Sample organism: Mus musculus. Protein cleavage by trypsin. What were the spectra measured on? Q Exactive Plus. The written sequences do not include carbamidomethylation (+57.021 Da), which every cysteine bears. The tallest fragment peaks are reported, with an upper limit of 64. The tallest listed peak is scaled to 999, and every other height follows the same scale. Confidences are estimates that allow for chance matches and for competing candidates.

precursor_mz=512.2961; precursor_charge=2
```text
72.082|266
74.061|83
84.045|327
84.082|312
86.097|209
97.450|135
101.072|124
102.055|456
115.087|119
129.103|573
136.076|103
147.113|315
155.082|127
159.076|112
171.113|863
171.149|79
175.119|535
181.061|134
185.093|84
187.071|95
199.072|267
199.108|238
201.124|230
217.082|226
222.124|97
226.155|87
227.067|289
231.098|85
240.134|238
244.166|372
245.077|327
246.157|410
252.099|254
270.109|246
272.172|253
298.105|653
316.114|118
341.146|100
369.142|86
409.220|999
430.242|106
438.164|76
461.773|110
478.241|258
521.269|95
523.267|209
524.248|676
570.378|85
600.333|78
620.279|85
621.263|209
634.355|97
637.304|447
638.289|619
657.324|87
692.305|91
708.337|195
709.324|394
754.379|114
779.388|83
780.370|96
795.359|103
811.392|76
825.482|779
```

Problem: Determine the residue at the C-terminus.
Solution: Lysine [K].

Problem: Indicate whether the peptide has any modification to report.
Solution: No modifications to list.

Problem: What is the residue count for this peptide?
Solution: The peptide has 10 residues.

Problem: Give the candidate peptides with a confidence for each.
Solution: TPPKSPATPK
Confidence in the match: confident

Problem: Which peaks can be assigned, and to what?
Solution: 74.061 -> a1; 84.082 -> imm K-NH3; 129.103 -> y1-H2O; 147.113 -> y1; 171.113 -> a2; 199.108 -> b2; 226.155 -> y2-H2O; 244.166 -> y2; 430.242 -> b9-H2O++; 461.773 -> y9++; 600.333 -> y6; 825.482 -> y8

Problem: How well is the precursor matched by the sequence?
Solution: The deviation from the calculated m/z of 512.2953 is +1.6 ppm.

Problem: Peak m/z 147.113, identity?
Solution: It is y1 at m/z 147.113: the last residue (K), charge 1+.